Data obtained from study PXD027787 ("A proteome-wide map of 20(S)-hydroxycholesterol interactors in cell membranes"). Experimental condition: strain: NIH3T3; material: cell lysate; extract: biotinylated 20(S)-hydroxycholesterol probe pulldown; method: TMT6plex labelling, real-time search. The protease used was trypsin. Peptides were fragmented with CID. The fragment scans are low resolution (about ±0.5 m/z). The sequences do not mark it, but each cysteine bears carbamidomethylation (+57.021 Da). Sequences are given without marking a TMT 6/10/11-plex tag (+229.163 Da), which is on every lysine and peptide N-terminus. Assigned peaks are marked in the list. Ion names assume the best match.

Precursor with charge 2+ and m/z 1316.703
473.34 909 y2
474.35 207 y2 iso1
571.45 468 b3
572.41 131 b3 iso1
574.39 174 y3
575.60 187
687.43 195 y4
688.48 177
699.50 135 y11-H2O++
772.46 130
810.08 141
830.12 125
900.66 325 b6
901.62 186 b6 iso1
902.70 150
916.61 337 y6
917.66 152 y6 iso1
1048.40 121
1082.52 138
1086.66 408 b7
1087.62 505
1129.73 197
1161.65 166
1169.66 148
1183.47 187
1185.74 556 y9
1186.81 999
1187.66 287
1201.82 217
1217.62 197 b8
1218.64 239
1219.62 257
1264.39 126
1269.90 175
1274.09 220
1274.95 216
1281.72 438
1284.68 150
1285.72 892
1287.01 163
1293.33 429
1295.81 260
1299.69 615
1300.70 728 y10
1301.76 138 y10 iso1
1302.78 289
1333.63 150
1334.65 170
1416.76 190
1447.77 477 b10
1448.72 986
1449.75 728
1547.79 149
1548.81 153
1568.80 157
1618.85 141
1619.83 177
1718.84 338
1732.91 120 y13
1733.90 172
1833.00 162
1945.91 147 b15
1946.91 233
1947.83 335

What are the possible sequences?
LIDSLEWMDDGLVNDITPK 99%

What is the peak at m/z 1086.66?
The ion b7 gives the peak at m/z 1086.66; it corresponds to the first 7 residues (LIDSLEW), charge 1+.

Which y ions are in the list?
y2, y3, y4, y6, y9, y10 and y13.

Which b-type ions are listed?
b3, b6, b7, b8, b10 and b15.

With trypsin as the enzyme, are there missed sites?
Count: 0.